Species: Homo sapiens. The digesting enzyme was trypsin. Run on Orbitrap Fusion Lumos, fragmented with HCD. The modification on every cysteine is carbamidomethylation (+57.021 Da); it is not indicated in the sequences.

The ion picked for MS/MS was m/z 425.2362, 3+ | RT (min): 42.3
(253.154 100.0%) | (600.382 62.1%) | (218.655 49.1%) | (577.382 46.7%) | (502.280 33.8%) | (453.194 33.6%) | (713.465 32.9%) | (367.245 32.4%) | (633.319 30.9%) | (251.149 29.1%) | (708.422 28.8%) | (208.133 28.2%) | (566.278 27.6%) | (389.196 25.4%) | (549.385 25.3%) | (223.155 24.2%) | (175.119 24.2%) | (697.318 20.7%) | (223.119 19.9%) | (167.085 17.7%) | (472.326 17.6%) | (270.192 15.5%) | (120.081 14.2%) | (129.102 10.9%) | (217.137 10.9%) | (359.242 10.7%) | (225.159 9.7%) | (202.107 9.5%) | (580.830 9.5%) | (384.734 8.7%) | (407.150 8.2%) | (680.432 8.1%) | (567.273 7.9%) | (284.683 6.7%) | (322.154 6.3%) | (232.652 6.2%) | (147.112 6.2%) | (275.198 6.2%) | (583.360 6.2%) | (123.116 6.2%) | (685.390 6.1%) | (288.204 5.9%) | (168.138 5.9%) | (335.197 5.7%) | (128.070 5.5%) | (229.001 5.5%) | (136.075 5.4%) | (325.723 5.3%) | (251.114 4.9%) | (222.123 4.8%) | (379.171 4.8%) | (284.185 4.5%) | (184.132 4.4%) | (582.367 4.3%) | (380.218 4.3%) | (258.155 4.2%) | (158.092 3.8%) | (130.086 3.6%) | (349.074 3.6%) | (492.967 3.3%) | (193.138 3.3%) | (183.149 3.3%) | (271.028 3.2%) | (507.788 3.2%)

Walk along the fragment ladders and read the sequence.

At charge 3+, a precursor m/z of 425.2362 gives a neutral mass of 1272.687 Da.

In the y series, reading runs from the C-terminus and begins at water plus a proton (19.018):
y1 175.119: +156.101 = R
y2 322.154: +147.035 = M(+15.99)
y3 453.194: +131.040 = M
y4 566.278: +113.084 = L/I
y5 697.318: +131.040 = M
Last y ion to whole peptide (MH+): 576.38 = an unread stretch

We read the b series from the N-terminus, starting from a proton (1.007):
b2 270.192: +269.185 = a gap that may be L/I + R (this step gives no order)
b3 367.245: +97.053 = P
b5 577.382: +210.137 = a gap that may be L/I + P (this step gives no order)
b6 708.422: +131.040 = M

Combined: <gap 269.185>P<gap 210.137>MLMM[Oxidation]R. These steps give only the mass of each gap. L = Leu or Ile.

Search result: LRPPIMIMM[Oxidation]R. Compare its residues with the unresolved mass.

269.185: LR, 269.185 by calculation
210.137: PI, 210.137 by calculation
Peptide mass: 1272.687 Da (calculated).

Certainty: strong
Also possible: LRPPIMIM[Oxidation]MR	very weak
Fragment ions, taking the likeliest candidate: 175.12 [y1] | 322.15 [y2] | 453.19 [y3] | 566.28 [y4] | 697.32 [y5] | 270.19 [b2] | 367.25 [b3] | 232.65 [b4^2] | 577.38 [b5] | 708.42 [b6] | 158.09 [y1-17] | 258.16 [y2-64] | 389.20 [y3-64] | 502.28 [y4-64] | 633.32 [y5-64] | 549.39 [a5]